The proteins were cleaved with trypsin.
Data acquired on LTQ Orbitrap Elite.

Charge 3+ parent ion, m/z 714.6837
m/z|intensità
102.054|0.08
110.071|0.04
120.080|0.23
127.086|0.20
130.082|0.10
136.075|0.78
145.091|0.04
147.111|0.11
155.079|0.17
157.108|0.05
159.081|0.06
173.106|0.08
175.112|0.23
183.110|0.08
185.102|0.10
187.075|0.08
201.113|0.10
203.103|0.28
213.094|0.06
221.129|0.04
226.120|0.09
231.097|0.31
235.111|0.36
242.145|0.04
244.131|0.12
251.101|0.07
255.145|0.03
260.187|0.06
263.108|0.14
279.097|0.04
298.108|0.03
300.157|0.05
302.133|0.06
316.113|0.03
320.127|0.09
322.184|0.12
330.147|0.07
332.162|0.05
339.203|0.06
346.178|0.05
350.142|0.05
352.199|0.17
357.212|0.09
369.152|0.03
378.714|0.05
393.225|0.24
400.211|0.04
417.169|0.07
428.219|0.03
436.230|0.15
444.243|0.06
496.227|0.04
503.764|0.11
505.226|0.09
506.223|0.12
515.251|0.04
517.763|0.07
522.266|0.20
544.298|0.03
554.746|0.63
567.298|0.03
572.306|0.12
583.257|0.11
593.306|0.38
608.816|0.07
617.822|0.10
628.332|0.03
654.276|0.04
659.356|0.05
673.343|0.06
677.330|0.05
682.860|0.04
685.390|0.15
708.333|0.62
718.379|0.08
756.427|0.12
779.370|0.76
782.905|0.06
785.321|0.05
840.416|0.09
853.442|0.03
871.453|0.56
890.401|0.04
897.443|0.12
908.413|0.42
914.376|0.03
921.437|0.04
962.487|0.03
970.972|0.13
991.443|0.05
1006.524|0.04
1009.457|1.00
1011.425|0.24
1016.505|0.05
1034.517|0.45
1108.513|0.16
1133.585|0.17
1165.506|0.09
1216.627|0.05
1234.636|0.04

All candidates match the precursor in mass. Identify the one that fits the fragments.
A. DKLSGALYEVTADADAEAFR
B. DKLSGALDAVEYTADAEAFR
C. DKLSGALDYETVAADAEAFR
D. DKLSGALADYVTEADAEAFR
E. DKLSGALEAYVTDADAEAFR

It's D: DKLSGALADYVTEADAEAFR.

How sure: 99%
Fragment ions:
  322.18 y2
  393.23 y3
  522.27 y4
  593.31 y5
  708.33 y6
  779.37 y7
  908.41 y8
  1009.46 y9
  244.13 b2
  357.21 b3
  444.24 b4
  572.31 b6
  685.39 b7
  756.43 b8
  378.71 b8 2+
  871.45 b9
  436.23 b9 2+
  1034.52 b10
  517.76 b10 2+
  1133.59 b11
  567.30 b11 2+
  1234.64 b12
  617.82 b12 2+
  157.11 y1-H2O
  890.40 y8-H2O
  991.44 y9-H2O
  496.23 y9-H2O 2+
  226.12 b2-H2O
  339.20 b3-H2O
  853.44 b9-H2O
  1016.51 b10-H2O
  1216.63 b12-H2O
  608.82 b12-H2O 2+
  673.34 b13-H2O 2+
  1006.52 a10
  203.10 TE-CO internal
  231.10 TE internal
  251.10 DY-CO internal
  279.10 DY internal
  300.16 LAD internal
  302.13 TEA internal
  316.11 EAD internal
  102.05 immonium E
  120.08 immonium F
  136.08 immonium Y